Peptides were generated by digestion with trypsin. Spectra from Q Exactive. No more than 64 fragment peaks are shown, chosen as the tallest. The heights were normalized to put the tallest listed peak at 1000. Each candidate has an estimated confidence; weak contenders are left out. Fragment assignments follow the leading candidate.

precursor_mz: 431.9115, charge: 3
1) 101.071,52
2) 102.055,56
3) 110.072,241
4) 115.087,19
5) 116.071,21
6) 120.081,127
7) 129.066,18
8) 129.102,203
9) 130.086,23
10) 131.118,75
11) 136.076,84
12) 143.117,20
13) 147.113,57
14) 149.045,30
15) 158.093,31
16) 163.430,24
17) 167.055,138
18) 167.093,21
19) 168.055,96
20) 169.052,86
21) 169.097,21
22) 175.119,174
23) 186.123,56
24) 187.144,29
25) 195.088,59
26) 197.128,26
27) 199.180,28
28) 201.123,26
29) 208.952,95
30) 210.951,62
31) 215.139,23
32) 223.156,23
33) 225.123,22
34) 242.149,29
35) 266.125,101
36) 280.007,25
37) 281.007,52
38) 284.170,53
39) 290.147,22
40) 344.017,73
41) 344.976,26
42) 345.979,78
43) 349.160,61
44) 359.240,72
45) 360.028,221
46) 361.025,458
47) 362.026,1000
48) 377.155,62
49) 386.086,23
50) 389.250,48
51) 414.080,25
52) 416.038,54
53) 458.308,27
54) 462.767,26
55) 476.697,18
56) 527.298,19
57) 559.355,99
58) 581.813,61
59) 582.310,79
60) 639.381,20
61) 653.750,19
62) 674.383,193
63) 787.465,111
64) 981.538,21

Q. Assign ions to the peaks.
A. 175.119 (y1 +R) | 389.250 (y3 +TL) | 559.355 (y5 +AV) | 674.383 (y6 +D) | 787.465 (y7 +I) | 462.767 (y8++ +H) | 981.538 (y9 +G) | 242.149 (b2 +IQ) | 158.093 (y1-NH3) | 186.123 (y3-H2O++) | 581.813 (y11-H2O++) | 582.310 (y11-NH3++) | 225.123 (b2-NH3) | 266.125 (internal AGH) | 101.071 (imm Q) | 110.072 (imm H)

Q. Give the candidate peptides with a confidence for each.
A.
- IQAGHIDAVTLR	90%

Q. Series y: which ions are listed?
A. y1, y3, y5, y6, y7, y8 and y9.

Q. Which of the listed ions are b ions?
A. b2.

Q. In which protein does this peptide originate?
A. Melanotransferrin (MELTF, A0A8D1ED81), residues 410 to 421.

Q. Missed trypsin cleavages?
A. No missed cleavages.